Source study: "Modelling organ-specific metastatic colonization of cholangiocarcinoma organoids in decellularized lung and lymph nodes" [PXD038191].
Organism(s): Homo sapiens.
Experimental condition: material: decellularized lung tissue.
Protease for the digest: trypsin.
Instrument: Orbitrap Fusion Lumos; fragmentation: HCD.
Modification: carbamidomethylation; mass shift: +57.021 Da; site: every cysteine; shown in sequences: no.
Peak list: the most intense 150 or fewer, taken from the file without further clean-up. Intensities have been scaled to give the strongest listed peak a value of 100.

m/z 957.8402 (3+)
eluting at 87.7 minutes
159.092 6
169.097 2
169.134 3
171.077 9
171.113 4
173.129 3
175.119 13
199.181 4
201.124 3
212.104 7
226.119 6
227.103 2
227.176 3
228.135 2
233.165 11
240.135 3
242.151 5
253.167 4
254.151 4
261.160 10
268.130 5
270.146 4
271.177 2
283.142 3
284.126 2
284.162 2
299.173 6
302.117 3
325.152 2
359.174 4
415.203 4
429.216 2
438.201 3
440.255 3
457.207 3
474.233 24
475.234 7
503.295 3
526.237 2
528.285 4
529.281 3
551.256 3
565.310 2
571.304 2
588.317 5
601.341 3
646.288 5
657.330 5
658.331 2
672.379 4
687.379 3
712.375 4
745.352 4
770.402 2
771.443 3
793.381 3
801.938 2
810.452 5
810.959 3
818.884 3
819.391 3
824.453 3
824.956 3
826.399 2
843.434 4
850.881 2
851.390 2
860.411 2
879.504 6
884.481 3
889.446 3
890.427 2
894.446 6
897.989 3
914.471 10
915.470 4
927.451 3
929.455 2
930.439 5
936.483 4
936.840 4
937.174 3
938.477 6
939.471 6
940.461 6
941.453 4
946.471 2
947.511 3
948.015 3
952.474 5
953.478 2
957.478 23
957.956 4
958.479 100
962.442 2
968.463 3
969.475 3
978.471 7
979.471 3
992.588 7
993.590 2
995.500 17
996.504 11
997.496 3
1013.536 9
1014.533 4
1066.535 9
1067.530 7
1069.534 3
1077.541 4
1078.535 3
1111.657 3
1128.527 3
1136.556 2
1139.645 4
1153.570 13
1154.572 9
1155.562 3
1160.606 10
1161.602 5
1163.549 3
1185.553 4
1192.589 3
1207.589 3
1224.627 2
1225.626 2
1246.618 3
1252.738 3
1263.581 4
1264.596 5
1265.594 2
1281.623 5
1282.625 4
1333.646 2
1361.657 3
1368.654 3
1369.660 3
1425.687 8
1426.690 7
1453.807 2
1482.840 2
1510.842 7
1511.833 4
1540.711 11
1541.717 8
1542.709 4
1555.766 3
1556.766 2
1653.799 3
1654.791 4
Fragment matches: 175.119 -> y1 +R; 503.295 -> y5; 978.471 -> y9; 1077.541 -> y10 +V; 1361.657 -> y12 +HF; 940.461 -> y17^2+; 879.504 -> b9; 440.255 -> b9^2+; 992.588 -> b10 +L; 1139.645 -> b11 +F; 1252.738 -> b12 +L; 1453.807 -> b14 +SN; 1510.842 -> b15 +G; 824.453 -> b16^2+ +H; 897.989 -> b17^2+ +F; 947.511 -> b18^2+ +V; 843.434 -> y8-64; 914.471 -> y9-64; 1013.536 -> y10-64; 1160.606 -> y11-64; 1207.589 -> y11-17; 1555.766 -> y15-64; 253.167 -> b2-17; 1111.657 -> a11; 1482.840 -> a15; 824.956 -> b16^2+ M+1; 915.470 -> y9-64 M+1; 948.015 -> b18^2+ M+1; 979.471 -> y9 M+1; 993.590 -> b10 M+1; 1014.533 -> y10-64 M+1; 1161.602 -> y11-64 M+1; 1511.833 -> b15 M+1; 1556.766 -> y15-64 M+1
Sequence: LRPGSPSLALFLSNGHFVAQM(ox)EGLGTR
Estimated confidence: good
Modified residues: oxidation on M21 | Elemental formula: C127H203N37O37S | Calculated monoisotopic mass: 2870.4861 Da | Mass error: +4.4 ppm | Backbone bonds with an ion: 11 of 26 | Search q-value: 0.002 | Protein's organism: Homo sapiens | Residues the ladder does not order: L1-A9, S13-N14, A19-E22, G23-T26